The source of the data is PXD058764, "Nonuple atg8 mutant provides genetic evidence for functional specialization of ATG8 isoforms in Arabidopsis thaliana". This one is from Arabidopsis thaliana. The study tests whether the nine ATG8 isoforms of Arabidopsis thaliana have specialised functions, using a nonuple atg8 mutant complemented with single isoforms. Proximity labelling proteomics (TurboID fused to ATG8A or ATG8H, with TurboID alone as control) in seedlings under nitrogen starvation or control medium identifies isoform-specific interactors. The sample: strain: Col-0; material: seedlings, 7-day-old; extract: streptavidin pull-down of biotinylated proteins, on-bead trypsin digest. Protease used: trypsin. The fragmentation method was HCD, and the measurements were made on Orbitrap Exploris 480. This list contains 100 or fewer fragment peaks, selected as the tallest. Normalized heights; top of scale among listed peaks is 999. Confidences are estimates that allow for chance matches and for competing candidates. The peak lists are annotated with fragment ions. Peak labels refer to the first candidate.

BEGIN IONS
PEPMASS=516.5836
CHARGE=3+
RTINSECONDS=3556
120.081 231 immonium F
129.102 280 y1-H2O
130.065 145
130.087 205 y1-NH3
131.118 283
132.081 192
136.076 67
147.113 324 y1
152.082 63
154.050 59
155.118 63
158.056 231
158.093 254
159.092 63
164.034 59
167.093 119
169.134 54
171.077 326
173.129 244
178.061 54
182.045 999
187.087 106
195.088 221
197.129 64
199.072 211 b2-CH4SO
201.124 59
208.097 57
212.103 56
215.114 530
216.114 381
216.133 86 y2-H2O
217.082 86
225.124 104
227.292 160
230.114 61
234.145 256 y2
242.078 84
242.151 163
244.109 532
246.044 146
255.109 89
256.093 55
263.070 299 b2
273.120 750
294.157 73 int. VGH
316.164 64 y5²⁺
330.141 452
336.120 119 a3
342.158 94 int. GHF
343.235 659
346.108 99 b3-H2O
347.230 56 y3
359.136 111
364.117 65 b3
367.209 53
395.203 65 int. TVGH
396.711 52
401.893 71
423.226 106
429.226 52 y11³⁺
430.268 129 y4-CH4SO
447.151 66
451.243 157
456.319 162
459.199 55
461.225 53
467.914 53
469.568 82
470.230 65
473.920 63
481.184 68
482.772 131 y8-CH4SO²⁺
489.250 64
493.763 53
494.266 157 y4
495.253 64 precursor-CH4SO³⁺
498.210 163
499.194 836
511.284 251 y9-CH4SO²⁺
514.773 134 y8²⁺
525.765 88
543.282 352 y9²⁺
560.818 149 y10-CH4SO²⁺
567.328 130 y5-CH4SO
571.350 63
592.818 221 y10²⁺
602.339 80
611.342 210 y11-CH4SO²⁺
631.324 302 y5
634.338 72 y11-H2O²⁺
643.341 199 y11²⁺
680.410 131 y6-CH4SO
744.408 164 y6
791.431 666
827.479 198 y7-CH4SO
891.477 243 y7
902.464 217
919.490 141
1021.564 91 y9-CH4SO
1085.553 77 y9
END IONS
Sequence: DM[+15.9949]TVGHFIHM[+15.9949]LSK
How sure: firm, 99%
Calculated mass: 1546.7272 Da | Bonds covered: 11 of 12 | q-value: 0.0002 | Precursor neutral mass: 1546.729 Da | Order taken from the database: D1-M2